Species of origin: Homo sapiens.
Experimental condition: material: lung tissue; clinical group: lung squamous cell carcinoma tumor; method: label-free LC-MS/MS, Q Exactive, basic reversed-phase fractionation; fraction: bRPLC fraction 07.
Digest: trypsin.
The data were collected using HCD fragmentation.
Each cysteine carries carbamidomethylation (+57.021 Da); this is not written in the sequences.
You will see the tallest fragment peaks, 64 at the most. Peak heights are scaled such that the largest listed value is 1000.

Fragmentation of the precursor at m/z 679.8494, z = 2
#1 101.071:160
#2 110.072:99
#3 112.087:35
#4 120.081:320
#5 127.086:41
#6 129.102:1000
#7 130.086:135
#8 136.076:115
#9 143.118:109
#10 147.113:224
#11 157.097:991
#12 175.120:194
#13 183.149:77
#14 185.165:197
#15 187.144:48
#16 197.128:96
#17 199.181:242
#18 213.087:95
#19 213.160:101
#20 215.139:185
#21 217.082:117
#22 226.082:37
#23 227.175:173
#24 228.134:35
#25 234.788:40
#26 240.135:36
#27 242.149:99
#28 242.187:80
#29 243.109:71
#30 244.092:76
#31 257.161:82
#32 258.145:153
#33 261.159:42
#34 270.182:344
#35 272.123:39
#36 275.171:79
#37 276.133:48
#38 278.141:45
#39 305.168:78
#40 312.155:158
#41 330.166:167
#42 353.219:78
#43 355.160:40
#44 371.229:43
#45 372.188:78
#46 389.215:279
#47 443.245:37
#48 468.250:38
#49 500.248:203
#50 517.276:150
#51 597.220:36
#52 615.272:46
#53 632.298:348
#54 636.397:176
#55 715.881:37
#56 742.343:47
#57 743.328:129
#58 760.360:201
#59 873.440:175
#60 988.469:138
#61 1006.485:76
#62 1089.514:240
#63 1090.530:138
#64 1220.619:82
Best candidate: [+43.0058]-LITDLQDQNQK (confident, 99%)
Elemental formula: C56H95N17O22; Error: +0.4 ppm; Source protein: Kinesin-1 heavy chain (KIF5B, P33176); Taxon: Homo sapiens; Neutral mass: 1357.684 Da
Marked peaks: 147.113 y1; 275.171 y2; 389.215 y3; 517.276 y4; 632.298 y5; 760.360 y6; 873.440 y7; 988.469 y8; 1089.514 y9; 157.097 b1; 270.182 b2; 371.229 b3; 130.086 y1-NH3; 257.161 y2-H2O; 258.145 y2-NH3; 372.188 y3-NH3; 500.248 y4-NH3; 615.272 y5-NH3; 742.343 y6-H2O; 743.328 y6-NH3; 353.219 b3-H2O; 468.250 b4-H2O; 129.102 a1; 242.187 a2; 187.144 int(IT-CO); 197.128 int(IT-H2O); 215.139 int(IT); 217.082 int(TD); 242.149 int(LQ); 243.109 int(QN); 244.092 int(QD); 312.155 int(ITD-H2O); 330.166 int(ITD); 101.071 imm(Q)